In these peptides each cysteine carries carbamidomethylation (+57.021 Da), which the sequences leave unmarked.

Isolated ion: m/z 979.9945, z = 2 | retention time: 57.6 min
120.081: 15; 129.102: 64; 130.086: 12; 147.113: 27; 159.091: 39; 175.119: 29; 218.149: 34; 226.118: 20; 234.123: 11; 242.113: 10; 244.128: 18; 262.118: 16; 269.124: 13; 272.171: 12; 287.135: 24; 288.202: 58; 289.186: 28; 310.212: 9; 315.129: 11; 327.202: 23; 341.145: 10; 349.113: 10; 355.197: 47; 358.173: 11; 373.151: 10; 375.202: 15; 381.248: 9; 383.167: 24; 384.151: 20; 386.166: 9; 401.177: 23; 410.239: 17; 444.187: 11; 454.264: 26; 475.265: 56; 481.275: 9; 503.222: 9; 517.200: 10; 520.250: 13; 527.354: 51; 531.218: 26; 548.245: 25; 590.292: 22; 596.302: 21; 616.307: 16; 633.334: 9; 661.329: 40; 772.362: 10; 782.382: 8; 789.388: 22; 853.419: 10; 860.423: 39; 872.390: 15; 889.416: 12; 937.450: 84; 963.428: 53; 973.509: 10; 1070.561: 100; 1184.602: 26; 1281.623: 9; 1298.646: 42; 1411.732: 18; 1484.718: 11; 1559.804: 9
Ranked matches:
- (+43.01)-DKNFINNPLAQADWAAK, very high, 99%
Modified residues: carbamylation on the N-terminus
Calculated monoisotopic mass: 1957.9646 Da
Error: +5.0 ppm
Matched intensity: 64%
Bonds covered: 15 of 16
Protein match: Myosin-9 (MYH9, P35579)
Location: 13-29
Measured neutral mass: 1957.974 Da
Order not fixed by the main ion series: D1-K2
Annotation: immonium F = 120.081; y1-H2O = 129.102; y1-NH3 = 130.086; y1 = 147.113; immonium W = 159.091; y2 = 218.149; int(NF-CO) = 234.123; int(NF) = 262.118; b2-H2O = 269.124; b2 = 287.135; y3 = 289.186; int(QAD) = 315.129; int(ADW) = 373.151; int(NFI) = 375.202; b3-H2O = 383.167; b3-NH3 = 384.151; int(AQAD) = 386.166; b3 = 401.177; int(PLAQ) = 410.239; int(ADWA) = 444.187; y4 = 475.265; int(PLAQA) = 481.275; a4 = 520.250; b4-NH3 = 531.218; b4 = 548.245; y5 = 590.292; int(PLAQAD) = 596.302; a5 = 633.334; b5 = 661.329; y7-NH3 = 772.362; y7 = 789.388; y8 = 860.423; b7-NH3 = 872.390; b7 = 889.416; y9 = 973.509; y10 = 1070.561; y11 = 1184.602; b11-NH3 = 1281.623; b11 = 1298.646; y13 = 1411.732; b13 = 1484.718

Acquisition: Biological source: Homo sapiens. Sample conditions: clinical group: histologically normal; time: adult; material: natural killer cells; extract: basic reversed-phase peptide fractionation; method: basic reversed-phase fractionation, LTQ Orbitrap Elite; fraction: 15. Note that fragmentation was by HCD.